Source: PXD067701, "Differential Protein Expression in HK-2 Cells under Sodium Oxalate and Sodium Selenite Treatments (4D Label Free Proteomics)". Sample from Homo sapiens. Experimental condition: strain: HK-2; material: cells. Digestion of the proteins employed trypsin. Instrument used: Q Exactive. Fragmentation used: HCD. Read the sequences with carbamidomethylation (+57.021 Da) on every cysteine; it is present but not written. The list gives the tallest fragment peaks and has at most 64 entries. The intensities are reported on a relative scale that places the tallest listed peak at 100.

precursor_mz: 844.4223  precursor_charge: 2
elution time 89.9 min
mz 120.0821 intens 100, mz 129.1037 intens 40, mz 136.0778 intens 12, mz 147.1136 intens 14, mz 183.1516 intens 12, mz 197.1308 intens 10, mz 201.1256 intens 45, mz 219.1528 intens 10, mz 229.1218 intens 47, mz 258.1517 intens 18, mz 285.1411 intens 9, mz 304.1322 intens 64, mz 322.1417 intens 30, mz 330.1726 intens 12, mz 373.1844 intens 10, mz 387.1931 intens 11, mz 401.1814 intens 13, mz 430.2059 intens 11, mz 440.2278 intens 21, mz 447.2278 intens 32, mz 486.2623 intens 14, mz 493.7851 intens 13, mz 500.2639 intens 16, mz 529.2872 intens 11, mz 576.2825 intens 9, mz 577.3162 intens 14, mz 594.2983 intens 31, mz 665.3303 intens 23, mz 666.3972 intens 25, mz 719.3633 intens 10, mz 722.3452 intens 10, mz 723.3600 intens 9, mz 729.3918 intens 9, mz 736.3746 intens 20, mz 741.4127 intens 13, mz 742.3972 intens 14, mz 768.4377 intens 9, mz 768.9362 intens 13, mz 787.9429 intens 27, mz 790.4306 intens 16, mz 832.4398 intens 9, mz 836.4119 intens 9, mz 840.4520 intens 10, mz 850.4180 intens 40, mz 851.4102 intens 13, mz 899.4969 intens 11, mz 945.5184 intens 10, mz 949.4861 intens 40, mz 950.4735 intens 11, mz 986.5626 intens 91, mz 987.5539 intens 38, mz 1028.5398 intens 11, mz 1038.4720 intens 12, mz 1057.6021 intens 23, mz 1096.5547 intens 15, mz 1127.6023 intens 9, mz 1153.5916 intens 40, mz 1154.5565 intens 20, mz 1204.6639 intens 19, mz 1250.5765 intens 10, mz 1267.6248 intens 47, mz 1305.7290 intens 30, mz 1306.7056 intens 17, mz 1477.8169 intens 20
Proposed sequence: SSFVNGFVNAAFGQDK (99%)
Theoretical neutral mass: 1686.8002 Da
Mass error: +17.7 ppm
Backbone bonds with an ion: 11 of 15
Observed mass: 1686.830 Da
Residues the ladder does not order: S1-F3, G13-D15
Fragment annotation: 120.08 (imm F); 129.10 (y1-H2O+); 147.11 (y1+); 304.13 (b3-H2O+); 322.14 (b3+); 430.21 (y4-NH3+); 447.23 (y4+); 576.28 (y5-H2O+); 594.30 (y5+); 665.33 (y6+); 736.37 (y7+); 850.42 (y8+); 949.49 (y9+); 1096.55 (y10+); 1153.59 (y11+); 1250.58 (y12-NH3+); 1267.62 (y12+)